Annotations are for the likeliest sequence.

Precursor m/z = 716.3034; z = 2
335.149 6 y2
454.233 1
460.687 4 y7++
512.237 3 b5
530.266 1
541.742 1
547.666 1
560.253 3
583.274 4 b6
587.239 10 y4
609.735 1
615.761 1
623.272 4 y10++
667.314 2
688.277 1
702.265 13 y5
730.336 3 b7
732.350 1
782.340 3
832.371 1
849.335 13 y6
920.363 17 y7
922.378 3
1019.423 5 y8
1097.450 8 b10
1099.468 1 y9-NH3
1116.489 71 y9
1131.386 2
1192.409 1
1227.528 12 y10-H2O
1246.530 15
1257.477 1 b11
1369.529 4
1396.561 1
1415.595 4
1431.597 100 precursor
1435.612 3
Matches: {"GEEPVAFDHDC(+57.02)R": 0.99}
Mods: carbamidomethylation on C11
Mass error: +2.6 ppm
Explained intensity: 85%
Bonds covered: 9 of 11
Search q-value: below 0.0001
Observed mass: 1430.592 Da

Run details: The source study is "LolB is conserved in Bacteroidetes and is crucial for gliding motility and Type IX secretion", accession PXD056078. organism=Flavobacterium johnsoniae. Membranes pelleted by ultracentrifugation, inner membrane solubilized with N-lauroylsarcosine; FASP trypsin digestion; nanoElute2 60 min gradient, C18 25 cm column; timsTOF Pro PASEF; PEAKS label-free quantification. The protein sample was treated with trypsin for digestion. Source instrument: timsTOF Pro.